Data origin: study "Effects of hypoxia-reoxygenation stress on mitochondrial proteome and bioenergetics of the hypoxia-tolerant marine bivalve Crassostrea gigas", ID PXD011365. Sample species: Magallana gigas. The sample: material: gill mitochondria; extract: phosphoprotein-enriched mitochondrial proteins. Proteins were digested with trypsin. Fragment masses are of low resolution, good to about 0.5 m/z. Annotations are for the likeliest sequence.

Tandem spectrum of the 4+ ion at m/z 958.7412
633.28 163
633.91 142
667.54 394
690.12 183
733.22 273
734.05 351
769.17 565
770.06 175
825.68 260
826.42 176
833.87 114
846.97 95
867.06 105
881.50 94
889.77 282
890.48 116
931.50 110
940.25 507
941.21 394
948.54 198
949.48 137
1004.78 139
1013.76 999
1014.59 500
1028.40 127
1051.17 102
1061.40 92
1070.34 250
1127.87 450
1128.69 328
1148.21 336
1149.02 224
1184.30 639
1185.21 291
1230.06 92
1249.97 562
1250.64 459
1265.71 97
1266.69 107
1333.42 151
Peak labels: y11 1265.71; y11 2+ 633.28; y15 2+ 825.68; y17 2+ +TQ 940.25; y18 2+ +F 1013.76; y19 2+ +I 1070.34; y20 2+ +D 1127.87; y21 2+ +L 1184.30; y22 2+ +M 1249.97; b7 734.05; b13 1333.42; b21 2+ 1148.21
Peptide call: SQGNYIADVDGNVMLDIFTQIASIPIGYNHPNLLK selected as M+1
Chance of being right: 80%